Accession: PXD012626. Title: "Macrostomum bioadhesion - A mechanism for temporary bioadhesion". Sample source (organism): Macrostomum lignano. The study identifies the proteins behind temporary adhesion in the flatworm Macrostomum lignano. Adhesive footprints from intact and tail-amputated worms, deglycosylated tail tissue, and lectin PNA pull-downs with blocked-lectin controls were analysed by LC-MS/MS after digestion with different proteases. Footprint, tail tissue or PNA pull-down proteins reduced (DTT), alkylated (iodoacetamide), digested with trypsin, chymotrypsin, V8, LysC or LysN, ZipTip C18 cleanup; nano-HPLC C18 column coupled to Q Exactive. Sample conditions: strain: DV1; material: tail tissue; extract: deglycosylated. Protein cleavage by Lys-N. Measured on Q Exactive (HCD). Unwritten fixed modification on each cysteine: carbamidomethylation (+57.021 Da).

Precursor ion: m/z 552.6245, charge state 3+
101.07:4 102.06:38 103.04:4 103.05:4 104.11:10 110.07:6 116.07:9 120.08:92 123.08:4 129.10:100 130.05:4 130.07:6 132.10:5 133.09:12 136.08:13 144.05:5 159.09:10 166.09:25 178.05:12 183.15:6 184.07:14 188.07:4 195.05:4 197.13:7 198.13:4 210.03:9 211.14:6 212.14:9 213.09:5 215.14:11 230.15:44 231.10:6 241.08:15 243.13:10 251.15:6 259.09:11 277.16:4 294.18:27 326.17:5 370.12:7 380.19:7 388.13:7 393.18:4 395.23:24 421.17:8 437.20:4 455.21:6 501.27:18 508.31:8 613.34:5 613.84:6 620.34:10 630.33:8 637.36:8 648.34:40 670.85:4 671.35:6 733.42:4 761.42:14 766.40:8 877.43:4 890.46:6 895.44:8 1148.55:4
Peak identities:
ion	m/z
y1 +F	166.09
y2 +K	294.18
y3 +T	395.23
y4 +I	508.31
y5 +E	637.36
y6 +E	766.40
y7 +E	895.44
b5	501.27
b6 +F	648.34
b7 +L	761.42
b8 +E	890.46
b10 +EE	1148.55
y2-NH3	277.16
y7-H2O	877.43
b2-NH3	211.14
b6-H2O	630.33
a6	620.34
a7	733.42
int(EEE-H2O)	370.12
int(EEE)	388.13
int(GTDF)	421.17
imm(E)	102.06
imm(F)	120.08
Top hit: KVGTDFLEEEITKF
Est. probability: 0.99
Mods: none
Monoisotopic mass: 1654.8454 Da
Error: +3.8 ppm
Matched intensity: 47%
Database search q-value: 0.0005
Termini: one end was not made by the enzyme